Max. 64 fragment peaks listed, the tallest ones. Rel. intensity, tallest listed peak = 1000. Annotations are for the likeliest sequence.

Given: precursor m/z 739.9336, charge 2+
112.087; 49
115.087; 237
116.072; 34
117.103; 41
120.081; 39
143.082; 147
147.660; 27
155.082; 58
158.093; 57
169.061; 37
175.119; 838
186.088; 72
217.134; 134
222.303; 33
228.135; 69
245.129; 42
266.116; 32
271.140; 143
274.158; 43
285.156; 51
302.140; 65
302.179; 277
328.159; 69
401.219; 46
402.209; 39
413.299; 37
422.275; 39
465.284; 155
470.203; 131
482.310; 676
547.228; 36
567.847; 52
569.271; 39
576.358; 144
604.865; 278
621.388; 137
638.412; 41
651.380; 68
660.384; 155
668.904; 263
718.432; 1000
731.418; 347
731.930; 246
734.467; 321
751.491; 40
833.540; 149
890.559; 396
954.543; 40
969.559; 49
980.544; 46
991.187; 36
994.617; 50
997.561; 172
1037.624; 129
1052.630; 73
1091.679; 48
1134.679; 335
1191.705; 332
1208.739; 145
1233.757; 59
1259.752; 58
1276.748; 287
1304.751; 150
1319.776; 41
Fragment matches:
175.119  y1 +R
482.310  y4 +PPL
638.412  y5 +R
751.491  y6 +I
576.358  y10²⁺
1208.739  y11 +G
604.865  y11²⁺
668.904  y12²⁺ +Q
143.082  b1 +(+43.01)-V
271.140  b2 +Q
328.159  b3 +G
997.561  b9
1304.751  b12 +PPL
158.093  y1-NH3
465.284  y4-NH3
621.388  y5-NH3
734.467  y6-NH3
833.540  y7-NH3
890.559  y8-NH3
1037.624  y9-NH3
1134.679  y10-NH3
567.847  y10-NH3²⁺
1191.705  y11-NH3
660.384  y12-NH3²⁺
115.087  a1
969.559  a9
1276.748  a12
731.418  p-NH3²⁺
155.082  internal GP
186.088  internal QG
217.134  internal PF-CO
245.129  internal PF
401.219  internal PFGV
112.087  imm R-NH3
120.081  imm F
Best hit: (+43.01)-VQGPFGVIRPPLR, very likely, 85%
Mods: carbamylation on the N-terminus
Molecular formula: C68H111N21O16
Calculated monoisotopic mass: 1477.8518 Da
Bonds covered: 7 of 12
Precursor neutral mass: 1477.853 Da

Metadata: Organism of origin: Arabidopsis thaliana. Heat-stable protein fraction (95 °C, 10 min); filter-aided urea digestion with trypsin/Lys-C; C18 desalting; nanoLC on a PepMap C18 25 cm column with a 120 min gradient; Q Exactive HF, data-dependent top-10 positive-mode acquisition. The peptides come from proteins digested with trypsin. Spectra were acquired by HCD fragmentation; the instrument was Q Exactive HF.